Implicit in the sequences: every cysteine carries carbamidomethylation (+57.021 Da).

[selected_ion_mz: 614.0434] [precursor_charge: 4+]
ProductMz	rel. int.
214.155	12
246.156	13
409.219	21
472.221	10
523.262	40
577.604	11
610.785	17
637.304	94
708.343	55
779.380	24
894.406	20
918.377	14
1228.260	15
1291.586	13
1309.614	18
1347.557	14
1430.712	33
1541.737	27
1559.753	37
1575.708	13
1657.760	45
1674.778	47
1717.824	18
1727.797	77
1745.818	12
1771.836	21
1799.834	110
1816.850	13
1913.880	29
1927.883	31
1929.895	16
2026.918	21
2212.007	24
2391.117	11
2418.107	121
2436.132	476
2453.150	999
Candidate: QLFHPEQLITGKEDAANNYAR with a calcium ion in place of two protons (+37.947 Da); the site is not settled (fairly high, 90%)
Observed mass: 2452.144 Da
Peak labels: 246.156 (y2); 409.219 (y3); 523.262 (y4); 637.304 (y5); 708.343 (y6); 779.380 (y7); 894.406 (y8); 1309.614 (y12); 1927.883 (y17); 2212.007 (y19); 918.377 (b7); 1430.712 (b12); 1559.753 (b13); 1674.778 (b14); 1745.818 (b15); 1816.850 (b16); 1541.737 (b13-H2O); 1657.760 (b14-NH3); 1727.797 (b15-H2O); 1799.834 (b16-NH3); 1913.880 (b17-NH3); 2026.918 (b18-H2O); 214.155 (a2); 1717.824 (a15); 2453.150 (precursor)

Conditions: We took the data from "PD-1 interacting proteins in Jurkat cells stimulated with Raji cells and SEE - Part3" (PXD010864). Sampled organism(s): Homo sapiens. Sample conditions: strain: Jurkat T cells with Raji B cells; material: cell lysate; extract: Strep-Tactin affinity purification of PD-1 complexes. The protease here was trypsin. For these measurements the instrument was Orbitrap Fusion Lumos. Peaks come from MaxQuant's processed lists, in which most multiply charged fragments are given as 1+.